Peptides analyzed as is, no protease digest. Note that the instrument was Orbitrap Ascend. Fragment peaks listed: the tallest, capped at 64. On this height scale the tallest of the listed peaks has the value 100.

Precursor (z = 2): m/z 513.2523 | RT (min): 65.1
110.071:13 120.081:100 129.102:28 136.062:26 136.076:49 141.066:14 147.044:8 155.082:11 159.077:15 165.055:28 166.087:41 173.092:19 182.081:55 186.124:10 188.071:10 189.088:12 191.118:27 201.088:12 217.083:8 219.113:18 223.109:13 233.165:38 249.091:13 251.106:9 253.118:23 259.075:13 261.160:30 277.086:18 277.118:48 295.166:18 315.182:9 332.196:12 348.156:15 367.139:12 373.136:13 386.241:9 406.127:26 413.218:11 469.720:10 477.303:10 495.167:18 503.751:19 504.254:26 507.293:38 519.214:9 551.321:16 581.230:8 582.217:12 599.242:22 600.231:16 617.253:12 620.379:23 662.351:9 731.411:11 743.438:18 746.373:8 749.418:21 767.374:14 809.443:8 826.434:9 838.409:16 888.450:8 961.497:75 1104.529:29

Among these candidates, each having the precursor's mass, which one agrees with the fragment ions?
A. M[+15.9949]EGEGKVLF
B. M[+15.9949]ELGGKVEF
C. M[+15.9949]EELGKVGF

Answer: C
Matched b and y ions: 3 for A, 3 for B and 8 for C.

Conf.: confident
Labelled peaks: imm. F 120.08, y1 166.09, y2 223.11, a2 249.09, b2-H2O 259.08, b2 277.09, b3 406.13, parent-H2O^2 504.25, y5 507.29, b4 519.21, y6 620.38, y7-H2O 731.41, y7 749.42